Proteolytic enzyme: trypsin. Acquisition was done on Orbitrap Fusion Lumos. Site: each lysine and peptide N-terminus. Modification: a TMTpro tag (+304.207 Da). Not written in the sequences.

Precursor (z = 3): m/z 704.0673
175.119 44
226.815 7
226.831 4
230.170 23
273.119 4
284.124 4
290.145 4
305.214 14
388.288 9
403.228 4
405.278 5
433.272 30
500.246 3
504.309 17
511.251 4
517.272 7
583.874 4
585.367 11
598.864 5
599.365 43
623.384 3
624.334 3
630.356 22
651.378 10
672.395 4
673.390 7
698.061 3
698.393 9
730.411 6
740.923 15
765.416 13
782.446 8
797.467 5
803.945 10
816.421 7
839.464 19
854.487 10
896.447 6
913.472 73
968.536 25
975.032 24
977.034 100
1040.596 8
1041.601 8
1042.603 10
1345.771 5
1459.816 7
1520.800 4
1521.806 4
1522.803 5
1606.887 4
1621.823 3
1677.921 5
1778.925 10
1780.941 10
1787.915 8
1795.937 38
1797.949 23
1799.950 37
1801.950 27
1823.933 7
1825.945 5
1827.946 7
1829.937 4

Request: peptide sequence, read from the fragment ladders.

Precursor: m/z 704.0673; charge: 3+; neutral mass: 2109.180 Da.

The y ladder begins at 19.018 (water plus a proton) and is read from the C-terminus:
y1 175.119: +156.101 = R
y2 290.145: +115.026 = D
y3 403.228: +113.083 = L/I
y4 517.272: +114.044 = N
y5 630.356: +113.084 = L/I
y 816.421: +186.065 = maybe W, or A + D, or E + G; order not shown
y 913.472: +97.051 = P
y 1345.771: +432.299 = K(+304.21)
y 1459.816: +114.045 = N
y 1606.887: +147.071 = F
y 1677.921: +71.034 = A
Last y ion to MH+: 432.27 = Q with the terminal +304.21

Reading the b ions from the N-terminus, with a proton (1.007) as the start:
b1 433.272: +432.265 = Q with the terminal +304.21
b2 504.309: +71.037 = A
b3 651.378: +147.069 = F
b4 765.416: +114.038 = N

The steps fix QAFNKP(186.065 Da)LNLDR, where a mass stands for residues that they leave open. Leu and Ile weigh the same, so both are written L.

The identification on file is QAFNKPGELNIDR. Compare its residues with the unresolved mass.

GE weighs 186.064, for the gap of 186.065.
Whole peptide: calculated 2109.183 Da, measured 2109.180.

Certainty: firm, 99%
Peaks accounted for:
y1 175.119
y2-NH3 273.119
int(PGE) 284.124
y2 290.145
whole tag 305.214
y3 403.228
a1 405.278
b1 433.272
y4-NH3 500.246
b2 504.309
int(PGELN) 511.251
y4 517.272
b5 2+ 599.365
a3 623.384
int(PGELNI) 624.334
y5 630.356
b3 651.378
y9 2+ 673.390
precursor-H2O 3+ 698.061
precursor-NH3 3+ 698.393
y10 2+ 730.411
b8 2+ 740.923
b4 765.416
b9 2+ 797.467
y11 2+ 803.945
y7 816.421
y12 2+ 839.464
b10 2+ 854.487
y8-NH3 896.447
y8 913.472
b12 2+ 968.536
y9 1345.771
y10 1459.816
y11 1606.887
y12 1677.921